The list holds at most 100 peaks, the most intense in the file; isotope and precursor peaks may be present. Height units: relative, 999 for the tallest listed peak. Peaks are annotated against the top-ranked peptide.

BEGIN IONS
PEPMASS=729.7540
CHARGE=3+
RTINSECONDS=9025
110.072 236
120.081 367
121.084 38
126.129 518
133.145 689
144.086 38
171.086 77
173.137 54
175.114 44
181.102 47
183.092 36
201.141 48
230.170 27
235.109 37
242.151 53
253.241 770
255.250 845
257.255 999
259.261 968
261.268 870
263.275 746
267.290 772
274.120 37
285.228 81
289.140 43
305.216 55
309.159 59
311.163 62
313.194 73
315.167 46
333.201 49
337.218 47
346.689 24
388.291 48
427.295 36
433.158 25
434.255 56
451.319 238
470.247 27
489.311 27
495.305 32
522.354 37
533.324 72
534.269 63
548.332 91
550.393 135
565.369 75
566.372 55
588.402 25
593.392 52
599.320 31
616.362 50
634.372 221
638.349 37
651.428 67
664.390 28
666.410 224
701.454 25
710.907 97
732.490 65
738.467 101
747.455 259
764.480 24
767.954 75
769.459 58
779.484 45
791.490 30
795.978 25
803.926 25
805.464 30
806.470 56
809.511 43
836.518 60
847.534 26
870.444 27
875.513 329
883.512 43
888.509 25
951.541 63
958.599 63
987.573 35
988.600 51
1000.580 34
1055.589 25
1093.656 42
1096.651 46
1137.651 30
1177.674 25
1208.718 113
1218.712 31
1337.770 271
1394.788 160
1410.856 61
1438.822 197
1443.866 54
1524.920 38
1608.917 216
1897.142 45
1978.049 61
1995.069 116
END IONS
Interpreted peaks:
y1: 451.32
y3: 666.41
y5: 836.52
y6: 951.54
b1: 434.26
b2: 533.32
b3: 634.37
b4: 747.46
b5: 875.51
b6: 988.60
y2-NH3: 548.33
b3-H2O: 616.36
b8-H2O: 1218.71
imm. F: 120.08
tag ion: 305.22
reporter: 126.13
reporter: 133.15
imm. F M+1: 121.08
Possible sequences: {"[TMTpro]-EVTLQLFTDGITNK[TMTpro]": "very high"}
Modified residues: a TMTpro tag on the N-terminus and a TMTpro tag on K14
Molecular formula: C86[13C]14H165N19[15N]4O30
Calculated monoisotopic mass: 2186.2444 Da
Share of listed intensity explained: 25%
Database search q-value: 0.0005
Protein: ethanolamine kinase (Etnk1, A0A8C2QIT6)
Protein's organism: Cricetulus griseus
Order not shown by the fragments: F7-T8, G10-I11, T12-N13
Probable second peptide in the scan: [TMTpro]-LAVLQEHLETLGPSSDLASTVK[TMTpro], charge 4, m/z 729.92; its peaks: b3 588.40, y4 738.47, b9 1337.77, b10 1438.82, b12 1608.92, b16 1995.07

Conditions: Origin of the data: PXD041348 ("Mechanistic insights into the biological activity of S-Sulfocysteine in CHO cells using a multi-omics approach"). Species: Cricetulus griseus. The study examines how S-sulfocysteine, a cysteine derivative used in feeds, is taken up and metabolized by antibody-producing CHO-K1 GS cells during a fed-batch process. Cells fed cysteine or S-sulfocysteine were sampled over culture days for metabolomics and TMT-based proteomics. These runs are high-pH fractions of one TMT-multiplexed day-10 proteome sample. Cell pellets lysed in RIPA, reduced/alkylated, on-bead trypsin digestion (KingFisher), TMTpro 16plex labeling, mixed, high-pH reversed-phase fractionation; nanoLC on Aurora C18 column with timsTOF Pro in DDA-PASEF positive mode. Conditions of this sample: run type: fraction series; strain: CHO-K1 GS; material: cells; extract: tryptic peptides, high pH reversed-phase fraction; fraction: fraction 3. For digestion, trypsin was used. Run on timsTOF Pro.